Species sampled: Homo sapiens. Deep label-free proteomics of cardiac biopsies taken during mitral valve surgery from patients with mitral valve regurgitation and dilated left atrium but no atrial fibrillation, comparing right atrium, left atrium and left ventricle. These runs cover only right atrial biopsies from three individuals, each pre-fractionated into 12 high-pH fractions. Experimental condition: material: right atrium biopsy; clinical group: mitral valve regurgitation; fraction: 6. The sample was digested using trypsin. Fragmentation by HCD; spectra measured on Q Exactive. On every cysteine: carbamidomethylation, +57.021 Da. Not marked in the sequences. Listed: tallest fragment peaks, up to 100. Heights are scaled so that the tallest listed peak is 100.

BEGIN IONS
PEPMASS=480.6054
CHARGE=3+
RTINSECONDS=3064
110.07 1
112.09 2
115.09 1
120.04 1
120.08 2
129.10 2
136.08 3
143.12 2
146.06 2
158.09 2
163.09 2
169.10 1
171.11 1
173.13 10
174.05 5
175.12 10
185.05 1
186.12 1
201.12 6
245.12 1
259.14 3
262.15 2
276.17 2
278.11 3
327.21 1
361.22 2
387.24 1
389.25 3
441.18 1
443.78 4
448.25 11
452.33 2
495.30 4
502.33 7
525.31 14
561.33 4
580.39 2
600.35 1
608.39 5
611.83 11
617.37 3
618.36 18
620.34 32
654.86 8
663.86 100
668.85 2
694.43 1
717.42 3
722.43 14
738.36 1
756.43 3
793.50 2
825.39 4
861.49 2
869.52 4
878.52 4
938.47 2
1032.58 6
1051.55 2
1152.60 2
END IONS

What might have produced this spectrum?
ISW[+3.9949]YLRDIITR 90%

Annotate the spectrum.
112.09: imm R-NH3; 136.08: imm Y; 158.09: y1-NH3+; 173.13: a2+; 175.12: y1+; 186.12: y3-H2O++; 201.12: b2+; 259.14: y2-NH3+; 276.17: y2+; 278.11: internal-SW[+3.9949]; 387.24: y6++; 389.25: y3+; 441.18: internal-SW[+3.9949]Y; 443.78: y7++; 502.33: y4+; 525.31: y8++; 611.83: y9-NH3++; 620.34: y9++; 654.86: y10-H2O++; 663.86: y10++; 756.43: y6-NH3+; 869.52: y7-NH3+; 938.47: b7+; 1032.58: y8-NH3+; 1051.55: b8+